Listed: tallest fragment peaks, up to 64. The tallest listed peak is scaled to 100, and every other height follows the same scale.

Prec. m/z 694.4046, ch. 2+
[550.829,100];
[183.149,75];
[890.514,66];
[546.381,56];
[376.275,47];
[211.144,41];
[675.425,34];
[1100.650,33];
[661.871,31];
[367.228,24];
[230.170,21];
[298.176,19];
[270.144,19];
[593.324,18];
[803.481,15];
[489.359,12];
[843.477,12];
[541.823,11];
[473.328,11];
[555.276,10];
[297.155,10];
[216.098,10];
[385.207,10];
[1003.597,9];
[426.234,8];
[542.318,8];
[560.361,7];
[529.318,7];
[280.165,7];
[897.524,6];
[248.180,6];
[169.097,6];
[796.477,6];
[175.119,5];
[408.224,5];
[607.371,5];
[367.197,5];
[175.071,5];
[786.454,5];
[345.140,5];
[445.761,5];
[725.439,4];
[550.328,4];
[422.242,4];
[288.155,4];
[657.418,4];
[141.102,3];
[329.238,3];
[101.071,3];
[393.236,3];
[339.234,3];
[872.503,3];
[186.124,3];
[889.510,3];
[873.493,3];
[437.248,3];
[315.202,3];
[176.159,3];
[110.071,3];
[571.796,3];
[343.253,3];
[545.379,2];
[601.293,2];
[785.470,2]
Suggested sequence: SSIPISQEGLK[+229.1629] (0.99)
Chemical formula: C58[13C]4H107N14[15N]O20; Theoretical neutral mass: 1386.7921 Da; Precursor error: +1.8 ppm; Matched intensity: 77%; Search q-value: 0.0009
Interpreted peaks: 550.829 y8(2+) | 183.149 IP-CO internal | 890.514 y6 | 546.381 y3 | 376.275 y1 | 211.144 IP internal | 675.425 y4 | 1100.650 y8 | 230.170 intact tag | 298.176 SIP internal | 270.144 b3-H2O | 803.481 y5 | 489.359 y2 | 541.823 y8-H2O(2+) | 555.276 PISQE internal | 216.098 SQ internal | 385.207 b4 | 1003.597 y7 | 426.234 PISQ internal | 542.318 y8-NH3(2+) | 280.165 SIP-H2O internal | 607.371 y9(2+) | 367.197 b4-H2O | 175.071 b2 | 786.454 y5-NH3 | 345.140 SQE internal | 445.761 y6(2+) | 288.155 b3 | 657.418 y4-H2O | 101.071 imm. Q | 393.236 y5-H2O(2+) | 872.503 y6-H2O | 873.493 y6-NH3 | 437.248 y6-NH3(2+) | 785.470 y5-H2O

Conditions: Organism: Oceanidesulfovibrio marinus. The proteins had been digested by trypsin. Spectra were recorded on Q Exactive Plus using HCD fragmentation.